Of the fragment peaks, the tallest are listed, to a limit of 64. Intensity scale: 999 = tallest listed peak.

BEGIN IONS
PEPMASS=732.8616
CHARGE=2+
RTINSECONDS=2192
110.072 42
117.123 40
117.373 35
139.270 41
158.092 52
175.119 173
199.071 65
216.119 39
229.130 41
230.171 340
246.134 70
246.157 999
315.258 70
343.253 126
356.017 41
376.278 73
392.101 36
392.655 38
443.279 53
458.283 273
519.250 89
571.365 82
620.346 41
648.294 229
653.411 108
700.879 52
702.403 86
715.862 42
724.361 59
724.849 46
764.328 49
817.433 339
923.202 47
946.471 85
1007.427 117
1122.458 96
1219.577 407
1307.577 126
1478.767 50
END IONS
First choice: (tmt)-LDLMDEGTDAR
Probability: 99%
Mods: a TMT 6/10/11-plex tag on the N-terminus; Formula: C57[13C]4H102N15[15N]O23S; Calculated monoisotopic mass: 1463.7129 Da; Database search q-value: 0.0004; Order not fixed by the main ion series: G7-D9
Assigned peaks:
y1 +R 175.119
y2 +A 246.157
y5 +GTD 519.250
y6 +E 648.294
y9 +LMD 1007.427
y10 +D 1122.458
b1 +(tmt)-L 343.253
b2 +D 458.283
b3 +L 571.365
b4 +M 702.403
b5 +D 817.433
b6 +E 946.471
b9 +GTD 1219.577
y1-NH3 158.092
y2-NH3 229.130
a1 315.258
precursor-NH3++ 724.361
whole tag 230.171

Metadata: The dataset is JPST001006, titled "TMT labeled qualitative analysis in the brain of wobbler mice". Derived from Mus musculus. Sample details: material: brain; tmt mix: wobbler and wild type; fraction: 5. Protease used: trypsin. Acquisition instrument: Q Exactive.